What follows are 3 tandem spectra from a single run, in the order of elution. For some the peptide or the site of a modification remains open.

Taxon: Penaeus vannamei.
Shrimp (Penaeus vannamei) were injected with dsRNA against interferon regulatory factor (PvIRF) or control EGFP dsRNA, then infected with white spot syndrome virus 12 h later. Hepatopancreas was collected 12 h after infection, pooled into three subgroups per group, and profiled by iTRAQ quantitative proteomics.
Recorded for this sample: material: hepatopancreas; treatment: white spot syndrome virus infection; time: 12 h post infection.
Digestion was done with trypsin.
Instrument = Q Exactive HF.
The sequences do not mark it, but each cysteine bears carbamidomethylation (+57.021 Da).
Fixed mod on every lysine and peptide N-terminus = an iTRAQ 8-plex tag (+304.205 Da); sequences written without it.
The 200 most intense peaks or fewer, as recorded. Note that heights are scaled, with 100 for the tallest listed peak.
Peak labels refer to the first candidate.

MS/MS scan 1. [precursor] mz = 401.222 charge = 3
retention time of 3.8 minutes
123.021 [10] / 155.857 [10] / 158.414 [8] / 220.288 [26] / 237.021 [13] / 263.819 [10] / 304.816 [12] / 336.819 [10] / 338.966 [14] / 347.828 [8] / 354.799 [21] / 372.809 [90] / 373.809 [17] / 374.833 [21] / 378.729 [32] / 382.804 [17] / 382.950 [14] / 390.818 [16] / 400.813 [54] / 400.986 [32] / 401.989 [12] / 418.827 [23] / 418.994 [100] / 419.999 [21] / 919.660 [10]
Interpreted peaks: no assignments
Match: not identified

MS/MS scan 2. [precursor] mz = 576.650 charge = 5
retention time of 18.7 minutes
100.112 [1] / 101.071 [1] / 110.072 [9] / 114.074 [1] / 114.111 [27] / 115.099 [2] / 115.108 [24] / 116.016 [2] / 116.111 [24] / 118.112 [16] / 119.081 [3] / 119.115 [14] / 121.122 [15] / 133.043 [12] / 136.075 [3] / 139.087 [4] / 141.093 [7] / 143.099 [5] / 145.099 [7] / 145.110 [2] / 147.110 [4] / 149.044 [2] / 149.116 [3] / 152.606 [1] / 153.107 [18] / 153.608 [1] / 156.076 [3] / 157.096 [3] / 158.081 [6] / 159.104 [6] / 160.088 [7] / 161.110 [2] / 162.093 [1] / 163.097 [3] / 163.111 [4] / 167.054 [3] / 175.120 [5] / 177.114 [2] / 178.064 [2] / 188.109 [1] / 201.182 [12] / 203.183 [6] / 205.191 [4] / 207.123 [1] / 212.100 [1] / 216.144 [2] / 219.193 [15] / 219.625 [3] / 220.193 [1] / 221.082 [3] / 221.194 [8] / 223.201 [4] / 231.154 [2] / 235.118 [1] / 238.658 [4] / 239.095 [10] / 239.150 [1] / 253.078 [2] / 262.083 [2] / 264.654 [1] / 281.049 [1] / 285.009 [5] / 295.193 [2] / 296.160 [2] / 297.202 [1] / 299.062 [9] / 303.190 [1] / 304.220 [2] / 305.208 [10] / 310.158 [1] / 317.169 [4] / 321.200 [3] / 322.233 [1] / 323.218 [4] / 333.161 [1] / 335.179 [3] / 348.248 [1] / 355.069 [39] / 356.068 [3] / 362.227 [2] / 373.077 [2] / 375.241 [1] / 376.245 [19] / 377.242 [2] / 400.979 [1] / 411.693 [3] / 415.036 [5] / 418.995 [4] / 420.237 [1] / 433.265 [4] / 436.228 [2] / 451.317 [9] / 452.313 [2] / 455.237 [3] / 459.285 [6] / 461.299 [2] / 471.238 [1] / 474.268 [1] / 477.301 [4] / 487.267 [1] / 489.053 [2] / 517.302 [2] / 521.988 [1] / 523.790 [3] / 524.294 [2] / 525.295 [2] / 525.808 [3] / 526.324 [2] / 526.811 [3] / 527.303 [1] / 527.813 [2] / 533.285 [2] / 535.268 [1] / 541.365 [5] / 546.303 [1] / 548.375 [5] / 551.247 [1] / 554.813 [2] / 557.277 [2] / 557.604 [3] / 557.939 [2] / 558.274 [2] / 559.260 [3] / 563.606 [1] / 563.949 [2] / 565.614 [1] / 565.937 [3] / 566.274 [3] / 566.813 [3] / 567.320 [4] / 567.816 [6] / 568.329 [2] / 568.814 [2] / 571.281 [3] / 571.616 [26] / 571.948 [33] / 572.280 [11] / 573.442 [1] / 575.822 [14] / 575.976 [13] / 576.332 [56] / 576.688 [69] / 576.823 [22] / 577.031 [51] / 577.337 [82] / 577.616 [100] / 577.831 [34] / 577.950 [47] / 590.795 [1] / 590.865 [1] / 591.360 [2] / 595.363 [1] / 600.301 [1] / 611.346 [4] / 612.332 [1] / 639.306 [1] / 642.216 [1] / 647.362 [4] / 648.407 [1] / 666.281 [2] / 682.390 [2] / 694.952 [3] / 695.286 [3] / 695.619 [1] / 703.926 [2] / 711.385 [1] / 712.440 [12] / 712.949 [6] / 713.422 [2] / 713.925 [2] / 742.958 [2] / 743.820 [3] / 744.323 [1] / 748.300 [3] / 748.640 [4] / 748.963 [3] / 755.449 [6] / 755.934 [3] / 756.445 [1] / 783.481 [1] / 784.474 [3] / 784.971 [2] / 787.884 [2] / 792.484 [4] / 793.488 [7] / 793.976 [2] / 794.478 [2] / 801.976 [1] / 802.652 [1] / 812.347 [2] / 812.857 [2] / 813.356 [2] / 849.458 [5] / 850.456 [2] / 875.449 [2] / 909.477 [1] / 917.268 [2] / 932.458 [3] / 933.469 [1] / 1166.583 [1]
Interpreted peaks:
| m/z | ion |
|---|---|
| 101.071 | Q immonium |
| 110.072 | H immonium |
| 114.111 | tag reporter |
| 115.108 | tag reporter |
| 116.111 | tag reporter |
| 118.112 | tag reporter |
| 119.115 | tag reporter |
| 121.122 | tag reporter |
| 133.043 | C(cam) immonium |
| 136.075 | Y immonium |
| 305.208 | cleaved tag |
| 348.248 | a_1 |
| 376.245 | b_1 |
| 451.317 | y_1 |
| 459.285 | b_2-H2O |
| 477.301 | b_2 |
| 535.268 | y_6++ |
| 611.346 | y_2 |
| 694.952 | y_14+++ |
| 695.286 | y_14+++ isotope |
| 695.619 | y_14+++ 2nd isotope |
| 743.820 | y_9++ |
| 744.323 | y_9++ isotope |
| 748.300 | y_15+++ |
| 748.640 | y_15+++ isotope |
| 812.347 | y_10++ |
| 875.449 | y_4 |
| 932.458 | y_5 |
| 933.469 | y_5 isotope |
| 1166.583 | y_7 |
Match: ATCCSDQEHCCPHGYTCK
ID confidence: tentative, 50%
Also possible: something else (tentative, 50%)

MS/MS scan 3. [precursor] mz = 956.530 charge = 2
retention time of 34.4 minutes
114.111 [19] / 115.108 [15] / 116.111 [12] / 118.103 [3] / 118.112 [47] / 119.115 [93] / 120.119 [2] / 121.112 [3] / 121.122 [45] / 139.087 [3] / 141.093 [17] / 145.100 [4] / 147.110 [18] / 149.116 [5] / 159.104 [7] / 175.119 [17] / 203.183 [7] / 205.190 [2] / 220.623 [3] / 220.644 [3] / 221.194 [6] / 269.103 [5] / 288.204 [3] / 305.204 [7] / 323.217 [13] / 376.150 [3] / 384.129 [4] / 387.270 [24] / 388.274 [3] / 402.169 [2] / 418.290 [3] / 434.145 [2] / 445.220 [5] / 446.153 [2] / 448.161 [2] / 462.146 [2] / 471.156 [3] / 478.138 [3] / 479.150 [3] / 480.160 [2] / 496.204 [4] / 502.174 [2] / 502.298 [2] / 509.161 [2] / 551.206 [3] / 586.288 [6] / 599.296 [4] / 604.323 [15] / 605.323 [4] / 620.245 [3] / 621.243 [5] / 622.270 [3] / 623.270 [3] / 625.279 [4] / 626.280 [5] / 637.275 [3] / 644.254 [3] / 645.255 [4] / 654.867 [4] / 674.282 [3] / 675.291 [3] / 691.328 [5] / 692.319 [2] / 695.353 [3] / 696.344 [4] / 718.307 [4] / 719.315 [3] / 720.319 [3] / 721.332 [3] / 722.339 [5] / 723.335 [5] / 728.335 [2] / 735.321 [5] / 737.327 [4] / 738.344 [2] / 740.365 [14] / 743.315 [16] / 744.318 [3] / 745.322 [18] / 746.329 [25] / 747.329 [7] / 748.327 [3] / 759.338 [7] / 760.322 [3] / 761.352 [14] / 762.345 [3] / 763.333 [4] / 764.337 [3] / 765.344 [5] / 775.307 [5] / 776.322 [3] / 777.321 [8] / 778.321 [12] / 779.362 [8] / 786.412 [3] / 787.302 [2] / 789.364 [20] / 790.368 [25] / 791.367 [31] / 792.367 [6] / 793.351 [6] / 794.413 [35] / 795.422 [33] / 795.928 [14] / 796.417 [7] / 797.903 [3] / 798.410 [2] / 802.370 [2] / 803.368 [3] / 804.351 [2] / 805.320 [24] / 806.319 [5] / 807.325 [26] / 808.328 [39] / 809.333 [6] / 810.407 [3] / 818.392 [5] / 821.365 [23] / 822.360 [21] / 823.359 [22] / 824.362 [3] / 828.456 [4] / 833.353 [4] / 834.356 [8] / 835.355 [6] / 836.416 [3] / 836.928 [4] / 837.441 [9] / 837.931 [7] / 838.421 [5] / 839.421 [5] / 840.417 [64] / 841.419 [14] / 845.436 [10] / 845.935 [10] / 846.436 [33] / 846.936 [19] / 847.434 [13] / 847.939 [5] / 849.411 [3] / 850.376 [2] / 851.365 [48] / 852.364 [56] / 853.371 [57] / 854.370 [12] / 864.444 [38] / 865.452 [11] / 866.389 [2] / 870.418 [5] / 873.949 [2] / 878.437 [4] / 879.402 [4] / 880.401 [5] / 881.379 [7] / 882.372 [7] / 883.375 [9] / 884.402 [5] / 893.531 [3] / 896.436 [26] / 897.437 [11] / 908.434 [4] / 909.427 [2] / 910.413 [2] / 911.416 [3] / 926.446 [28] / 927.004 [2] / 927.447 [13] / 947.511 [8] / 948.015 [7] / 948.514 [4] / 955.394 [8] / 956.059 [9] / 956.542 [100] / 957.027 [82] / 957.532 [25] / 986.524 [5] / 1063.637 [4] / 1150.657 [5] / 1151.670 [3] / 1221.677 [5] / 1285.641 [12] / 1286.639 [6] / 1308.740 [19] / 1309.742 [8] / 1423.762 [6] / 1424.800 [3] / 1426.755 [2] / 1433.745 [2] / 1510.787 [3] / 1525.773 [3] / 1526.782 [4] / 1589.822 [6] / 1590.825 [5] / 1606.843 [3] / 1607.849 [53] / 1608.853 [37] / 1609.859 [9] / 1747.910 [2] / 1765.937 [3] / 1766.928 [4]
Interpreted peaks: no assignments
Match: unassigned